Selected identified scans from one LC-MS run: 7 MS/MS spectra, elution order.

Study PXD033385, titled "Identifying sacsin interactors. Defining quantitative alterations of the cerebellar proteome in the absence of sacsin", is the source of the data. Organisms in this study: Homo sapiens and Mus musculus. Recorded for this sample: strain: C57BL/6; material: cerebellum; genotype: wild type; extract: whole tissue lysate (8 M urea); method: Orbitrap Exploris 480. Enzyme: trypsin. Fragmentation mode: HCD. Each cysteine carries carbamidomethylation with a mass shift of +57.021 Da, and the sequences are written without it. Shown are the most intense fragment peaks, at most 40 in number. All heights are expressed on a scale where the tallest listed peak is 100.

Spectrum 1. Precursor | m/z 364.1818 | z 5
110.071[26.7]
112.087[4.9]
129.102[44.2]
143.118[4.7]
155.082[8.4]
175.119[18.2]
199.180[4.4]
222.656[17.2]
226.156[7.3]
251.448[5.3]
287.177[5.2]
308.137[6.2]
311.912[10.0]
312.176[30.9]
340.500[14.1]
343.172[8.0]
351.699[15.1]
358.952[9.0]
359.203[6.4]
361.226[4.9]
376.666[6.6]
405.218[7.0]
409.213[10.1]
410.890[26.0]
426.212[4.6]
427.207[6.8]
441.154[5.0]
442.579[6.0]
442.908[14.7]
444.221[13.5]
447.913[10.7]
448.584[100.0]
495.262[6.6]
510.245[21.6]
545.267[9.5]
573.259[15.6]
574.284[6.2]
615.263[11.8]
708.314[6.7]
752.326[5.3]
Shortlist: {"ARDTEPKPGLHGMDHR": "very strong"}
Calculated monoisotopic mass: 1815.8798 Da
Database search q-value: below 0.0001
Taxon: Mus musculus
Labelled peaks: y2 312.18, immonium H 110.07, y9^2 510.25, y1 175.12, b5 573.26, y9^3 340.50, b4 444.22, y5 615.26, a5 545.27, b3 343.17, y3 427.21, y6^2 376.67, y5^2 308.14, y10^2 574.28, y6 752.33, y6^3 251.45, internal-HGMD 441.15, immonium R-NH3 112.09, b4-H2O 426.21

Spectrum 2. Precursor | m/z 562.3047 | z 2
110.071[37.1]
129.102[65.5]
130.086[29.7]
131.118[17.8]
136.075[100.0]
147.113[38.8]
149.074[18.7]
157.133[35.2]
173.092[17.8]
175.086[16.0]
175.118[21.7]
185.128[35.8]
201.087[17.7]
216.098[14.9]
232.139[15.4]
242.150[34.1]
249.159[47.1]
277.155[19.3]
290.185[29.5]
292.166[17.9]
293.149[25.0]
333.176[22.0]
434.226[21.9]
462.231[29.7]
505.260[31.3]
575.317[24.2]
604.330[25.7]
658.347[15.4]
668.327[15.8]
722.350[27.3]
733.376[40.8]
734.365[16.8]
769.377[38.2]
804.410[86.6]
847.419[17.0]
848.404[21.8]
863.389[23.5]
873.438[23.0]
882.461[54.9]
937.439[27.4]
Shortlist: {"LQLTGHAMPR": "strong"}
Calculated monoisotopic mass: 1122.5968 Da
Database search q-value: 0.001
Taxon: Mus musculus
Labelled peaks: y8 882.46, y7 769.38, immonium H 110.07, b2 242.15, y1 175.12, y6 668.33

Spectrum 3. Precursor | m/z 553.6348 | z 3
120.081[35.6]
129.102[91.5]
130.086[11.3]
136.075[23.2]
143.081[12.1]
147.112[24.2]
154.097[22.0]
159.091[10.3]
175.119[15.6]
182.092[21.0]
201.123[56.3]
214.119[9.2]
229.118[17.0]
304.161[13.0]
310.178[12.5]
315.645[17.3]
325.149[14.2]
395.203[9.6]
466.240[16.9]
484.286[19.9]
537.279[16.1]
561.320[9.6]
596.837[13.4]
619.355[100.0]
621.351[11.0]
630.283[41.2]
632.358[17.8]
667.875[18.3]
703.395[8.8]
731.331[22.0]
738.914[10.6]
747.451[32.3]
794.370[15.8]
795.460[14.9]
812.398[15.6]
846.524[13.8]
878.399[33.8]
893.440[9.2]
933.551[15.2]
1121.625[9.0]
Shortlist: {"[Gln->pyro-Glu]-QAAAAAASTSVKPIFSR": "very strong"}
Calculated monoisotopic mass: 1657.8788 Da
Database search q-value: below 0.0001
Taxon: Mus musculus
Labelled peaks: y5 619.36, immonium F 120.08, y6 747.45, y13^2 667.88, y12^2 632.36, y1 175.12, y8 933.55, b4 325.15, y7 846.52, y11^2 596.84, y5^2 310.18, y15^2 738.91, y10^2 561.32, internal-AAA 214.12, y10 1121.63, y14^2 703.40

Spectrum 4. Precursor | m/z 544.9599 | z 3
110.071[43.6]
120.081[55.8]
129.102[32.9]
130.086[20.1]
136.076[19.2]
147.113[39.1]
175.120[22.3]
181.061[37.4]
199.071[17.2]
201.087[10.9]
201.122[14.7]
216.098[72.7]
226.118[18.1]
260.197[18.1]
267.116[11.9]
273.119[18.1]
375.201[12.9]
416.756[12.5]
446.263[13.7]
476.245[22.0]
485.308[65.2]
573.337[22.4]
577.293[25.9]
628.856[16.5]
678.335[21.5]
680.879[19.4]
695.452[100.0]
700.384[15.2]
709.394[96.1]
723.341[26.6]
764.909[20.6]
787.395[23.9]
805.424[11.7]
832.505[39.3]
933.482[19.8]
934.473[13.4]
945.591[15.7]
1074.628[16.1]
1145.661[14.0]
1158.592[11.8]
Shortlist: {"SQGSQAELHPLPQLK": "very strong"}
Calculated monoisotopic mass: 1631.8631 Da
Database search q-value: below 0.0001
Labelled peaks: y13^2 709.39, b2 216.10, y4 485.31, immonium H 110.07, y7 832.51, y1 147.11, y1-H2O 129.10, y10^2 573.34, b13-H2O^2 678.34, y14-NH3^2 764.91, y1-NH3 130.09, y12^2 680.88, y2 260.20, internal-PQ 226.12, b3 273.12, b2-NH3 199.07, y11-NH3^2 628.86, y9 1074.63, y8 945.59, y13-H2O^2 700.38, y10 1145.66, y7^2 416.76, internal-AE 201.09

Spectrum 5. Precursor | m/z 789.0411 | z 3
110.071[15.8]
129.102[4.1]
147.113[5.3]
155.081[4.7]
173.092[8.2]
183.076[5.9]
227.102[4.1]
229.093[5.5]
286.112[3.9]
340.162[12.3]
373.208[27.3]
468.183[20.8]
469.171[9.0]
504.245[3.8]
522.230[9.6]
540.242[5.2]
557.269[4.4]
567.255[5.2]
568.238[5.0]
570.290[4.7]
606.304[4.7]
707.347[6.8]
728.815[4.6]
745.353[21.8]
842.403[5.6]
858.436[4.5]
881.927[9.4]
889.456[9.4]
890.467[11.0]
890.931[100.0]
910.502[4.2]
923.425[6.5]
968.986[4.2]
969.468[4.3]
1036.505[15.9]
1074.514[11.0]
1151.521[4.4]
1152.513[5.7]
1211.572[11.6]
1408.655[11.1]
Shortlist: {"EAGGNGVPGSSQLHSELPGSMPEK": "strong"}
Calculated monoisotopic mass: 2364.1016 Da
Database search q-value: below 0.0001
Taxon: Mus musculus
Labelled peaks: y17^2 890.93, y3 373.21, y7 745.35, b6-H2O 468.18, immonium H 110.07, y11 1211.57, y10 1074.51, y17-H2O^2 881.93, b6-NH3 469.17, a2 173.09, b2-H2O 183.08, y16^2 842.40, internal-GGN 229.09, y1 147.11, b7-H2O 567.26, b7-NH3 568.24, internal-PGSSQL 570.29, internal-PG 155.08, y8 858.44, y9-H2O 969.47, y1-H2O 129.10, internal-PE 227.10, internal-GGNG 286.11, y4 504.25

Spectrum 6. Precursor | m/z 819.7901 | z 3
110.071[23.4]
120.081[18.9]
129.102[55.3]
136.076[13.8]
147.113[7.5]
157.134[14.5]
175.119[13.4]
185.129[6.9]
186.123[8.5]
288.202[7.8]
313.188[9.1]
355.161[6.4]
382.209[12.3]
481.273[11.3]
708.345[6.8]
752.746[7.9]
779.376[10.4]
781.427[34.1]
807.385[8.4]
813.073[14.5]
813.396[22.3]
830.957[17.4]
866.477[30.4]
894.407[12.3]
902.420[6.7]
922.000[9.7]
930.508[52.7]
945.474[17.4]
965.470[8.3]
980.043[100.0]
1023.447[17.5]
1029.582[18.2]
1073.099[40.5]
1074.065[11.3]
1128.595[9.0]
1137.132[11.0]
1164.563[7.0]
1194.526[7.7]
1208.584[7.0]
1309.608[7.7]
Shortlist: {"ALQSVVQAVPLHELREQAAELR": "strong"}
Calculated monoisotopic mass: 2456.3500 Da
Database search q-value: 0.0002
Taxon: Mus musculus
Labelled peaks: y17^2 980.04, y16^2 930.51, y19^2 1073.10, y13^2 781.43, y15^2 866.48, immonium H 110.07, y18^2 1029.58, y14^2 830.96, a2 157.13, y1 175.12, b4-H2O 382.21, b5-H2O 481.27, y20^2 1137.13, y16-NH3^2 922.00, b3 313.19, y20-NH3^2 1128.60, y2 288.20, b2 185.13

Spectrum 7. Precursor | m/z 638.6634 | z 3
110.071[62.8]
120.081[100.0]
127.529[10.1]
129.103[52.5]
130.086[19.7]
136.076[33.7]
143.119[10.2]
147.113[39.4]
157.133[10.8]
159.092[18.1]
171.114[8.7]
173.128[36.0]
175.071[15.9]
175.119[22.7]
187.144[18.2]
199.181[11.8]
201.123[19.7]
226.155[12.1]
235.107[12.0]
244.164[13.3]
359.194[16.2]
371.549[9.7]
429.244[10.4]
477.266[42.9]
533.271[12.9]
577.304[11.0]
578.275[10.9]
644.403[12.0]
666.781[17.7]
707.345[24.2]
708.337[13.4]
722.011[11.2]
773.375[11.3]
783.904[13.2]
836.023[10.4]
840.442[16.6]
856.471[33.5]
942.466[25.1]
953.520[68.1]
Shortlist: {"FSSYYLSLPPDMRIPK": "strong"}
Calculated monoisotopic mass: 1912.9757 Da
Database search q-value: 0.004
Taxon: Mus musculus
Labelled peaks: immonium F 120.08, y8 953.52, y1-H2O 129.10, y8^2 477.27, y1 147.11, internal-LS-CO 173.13, immonium Y 136.08, y7 856.47, y1-NH3 130.09, internal-LS 201.12, y14^2 840.44, internal-SS 175.07, y2 244.16, y2-H2O 226.16, b2 235.11